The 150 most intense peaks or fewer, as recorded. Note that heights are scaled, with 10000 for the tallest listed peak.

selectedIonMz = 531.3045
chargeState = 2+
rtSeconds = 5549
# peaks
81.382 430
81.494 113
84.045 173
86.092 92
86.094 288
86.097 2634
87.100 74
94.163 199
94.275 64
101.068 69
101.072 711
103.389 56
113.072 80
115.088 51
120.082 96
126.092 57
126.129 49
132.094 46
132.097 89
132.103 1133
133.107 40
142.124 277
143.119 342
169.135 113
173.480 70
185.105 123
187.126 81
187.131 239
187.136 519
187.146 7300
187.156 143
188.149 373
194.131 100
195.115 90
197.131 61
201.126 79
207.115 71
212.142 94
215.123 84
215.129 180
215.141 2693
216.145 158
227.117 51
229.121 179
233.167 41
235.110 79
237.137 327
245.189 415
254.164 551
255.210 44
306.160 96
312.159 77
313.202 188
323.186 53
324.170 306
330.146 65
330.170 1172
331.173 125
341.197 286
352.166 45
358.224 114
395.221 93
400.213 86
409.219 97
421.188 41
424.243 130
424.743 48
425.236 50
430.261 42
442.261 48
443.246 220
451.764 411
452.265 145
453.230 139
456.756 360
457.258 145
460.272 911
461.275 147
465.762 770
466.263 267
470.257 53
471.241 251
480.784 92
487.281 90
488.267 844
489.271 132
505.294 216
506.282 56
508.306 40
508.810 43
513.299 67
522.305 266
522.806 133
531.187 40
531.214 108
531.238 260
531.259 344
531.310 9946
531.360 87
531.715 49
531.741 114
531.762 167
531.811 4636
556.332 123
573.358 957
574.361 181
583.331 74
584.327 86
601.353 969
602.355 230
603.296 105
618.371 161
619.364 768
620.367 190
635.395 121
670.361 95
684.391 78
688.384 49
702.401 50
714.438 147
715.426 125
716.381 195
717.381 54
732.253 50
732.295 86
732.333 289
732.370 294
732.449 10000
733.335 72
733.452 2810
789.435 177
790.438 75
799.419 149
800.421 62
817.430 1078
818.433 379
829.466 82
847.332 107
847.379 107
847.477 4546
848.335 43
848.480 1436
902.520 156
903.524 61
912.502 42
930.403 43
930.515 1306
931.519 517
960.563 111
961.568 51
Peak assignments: imm(L/I) 86.097 | imm(L/I) 13C 87.100 | imm(F) 120.082 | y1 132.103 | y1 13C 133.107 | a2 187.146 | a2 13C 188.149 | b2-H2O 197.131 | internal LD-CO 201.126 | internal SF-CO 207.115 | b2 215.141 | b2 13C 216.145 | internal LD 229.121 | internal SF 235.110 | y2 245.189 | internal PR 254.164 | b3-H2O 312.159 | internal PRS-H2O 323.186 | b3 330.170 | b3 13C 331.173 | internal PRS 341.197 | b7-H2O^2+ 400.213 | b7^2+ 409.219 | y7^2+ 424.243 | y7^2+ 13C 424.743 | b8-H2O^2+ 456.756 | b8-H2O^2+ 13C 457.258 | b8^2+ 465.762 | b8^2+ 13C 466.263 | y8^2+ 480.784 | internal PRSF 488.267 | internal PRSF 13C 489.271 | prec-H2O^2+ 522.305 | prec-H2O^2+ 13C 522.806 | prec^2+ 531.310 | b5 583.331 | internal PRSFL 601.353 | internal PRSFL 13C 602.355 | y5-NH3 618.371 | y5 635.395 | b6 670.361 | y6-H2O 714.438 | y6-NH3 715.426 | y6 732.449 | y6 13C 733.452 | a7 789.435 | a7 13C 790.438 | b7-H2O 799.419 | b7-H2O 13C 800.421 | b7 817.430 | b7 13C 818.433 | y7-H2O 829.466 | y7 847.477 | y7 13C 848.480 | a8 902.520 | a8 13C 903.524 | b8-H2O 912.502 | b8 930.515 | b8 13C 931.519 | y8 960.563 | y8 13C 961.568
Proposed sequence: TLDPRSFLL
Confidence: very strong, 99%
Modified residues: none | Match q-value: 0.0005 | Source protein: Proteinase-activated receptor 1 (F2R, P25116) | Organism: Homo sapiens | Order not fixed by the main ion series: none

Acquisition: The analysed material came from Homo sapiens. Sample conditions: run type: fraction series; strain: SK-N-MC expressing HLA-A*02:01; material: cells; health: Ewing sarcoma; treatment: interferon gamma; dose: 100 IU/mL; time: 24 h; extract: HLA class I peptides (bb7.2 immunoprecipitation); fraction: 2. There was no protease digestion in this experiment. The measurements used Orbitrap Fusion as the mass spectrometer and HCD for fragmentation.